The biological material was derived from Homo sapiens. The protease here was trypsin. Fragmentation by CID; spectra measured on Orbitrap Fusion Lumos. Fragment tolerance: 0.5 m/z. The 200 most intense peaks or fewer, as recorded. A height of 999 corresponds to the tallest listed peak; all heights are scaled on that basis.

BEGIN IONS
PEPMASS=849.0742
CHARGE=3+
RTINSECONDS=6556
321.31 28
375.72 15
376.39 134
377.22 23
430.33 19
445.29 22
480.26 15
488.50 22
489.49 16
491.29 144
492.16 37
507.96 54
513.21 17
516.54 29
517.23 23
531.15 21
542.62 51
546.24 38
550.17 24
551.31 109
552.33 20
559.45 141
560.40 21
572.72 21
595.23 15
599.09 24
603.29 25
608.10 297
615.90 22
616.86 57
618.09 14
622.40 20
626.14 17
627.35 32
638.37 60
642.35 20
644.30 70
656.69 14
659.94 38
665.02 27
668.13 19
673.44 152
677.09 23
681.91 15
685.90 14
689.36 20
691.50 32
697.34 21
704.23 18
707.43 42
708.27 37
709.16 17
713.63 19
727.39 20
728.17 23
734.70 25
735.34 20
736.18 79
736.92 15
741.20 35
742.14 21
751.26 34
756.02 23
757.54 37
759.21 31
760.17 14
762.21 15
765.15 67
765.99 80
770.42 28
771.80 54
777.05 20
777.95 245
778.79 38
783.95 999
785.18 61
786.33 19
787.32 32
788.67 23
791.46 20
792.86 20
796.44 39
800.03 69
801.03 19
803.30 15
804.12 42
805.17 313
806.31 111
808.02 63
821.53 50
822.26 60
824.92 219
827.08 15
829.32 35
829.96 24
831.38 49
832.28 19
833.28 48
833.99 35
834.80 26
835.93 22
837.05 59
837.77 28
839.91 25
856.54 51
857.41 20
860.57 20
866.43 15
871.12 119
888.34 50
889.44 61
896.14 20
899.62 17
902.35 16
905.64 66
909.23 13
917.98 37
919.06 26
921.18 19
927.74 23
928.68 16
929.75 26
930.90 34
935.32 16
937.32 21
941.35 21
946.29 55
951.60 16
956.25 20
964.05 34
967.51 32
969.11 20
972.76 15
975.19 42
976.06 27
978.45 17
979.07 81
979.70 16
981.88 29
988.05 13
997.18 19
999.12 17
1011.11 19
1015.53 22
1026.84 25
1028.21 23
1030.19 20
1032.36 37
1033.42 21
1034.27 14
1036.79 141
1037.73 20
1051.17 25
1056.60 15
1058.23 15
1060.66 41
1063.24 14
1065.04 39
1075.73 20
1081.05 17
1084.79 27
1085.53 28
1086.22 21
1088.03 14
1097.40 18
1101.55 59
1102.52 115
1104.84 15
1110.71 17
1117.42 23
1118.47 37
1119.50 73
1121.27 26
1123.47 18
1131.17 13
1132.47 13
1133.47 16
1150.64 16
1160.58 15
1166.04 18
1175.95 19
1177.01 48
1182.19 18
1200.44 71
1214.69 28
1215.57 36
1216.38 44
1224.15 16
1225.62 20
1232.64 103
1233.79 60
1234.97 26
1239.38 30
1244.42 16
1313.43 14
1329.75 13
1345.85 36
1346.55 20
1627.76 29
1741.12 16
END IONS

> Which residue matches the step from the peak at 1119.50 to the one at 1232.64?
The gap is 113.14, which matches leucine or isoleucine (L/I), residue mass 113.08.

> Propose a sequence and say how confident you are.
1. (tmt)-LSTIDESGSILS(ph)DIS(ph)FDK(tmt) (secure, 99%)

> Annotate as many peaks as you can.
ion	m/z
y1	376.39
y1 iso1	377.22
y2	491.29
y2 iso1	492.16
b9-H2O++	551.31
b10-H2O++ or y8-H3PO4++	608.10
y3	638.37
b4	644.30
b11++	673.44
y4-H3PO4	707.43
y4-H2O	787.32
y4 or b13-H2O++	805.17
y12++	829.32
b14++	871.12
b16-H3PO4++	979.07
b17-H3PO4++	1036.79
b9	1119.50
y7	1200.44
y8-H3PO4	1215.57
b10	1232.64
b10 iso1	1233.79
b13	1627.76

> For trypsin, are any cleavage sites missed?
No.

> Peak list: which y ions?
y1, y2, y3, y7 and y12.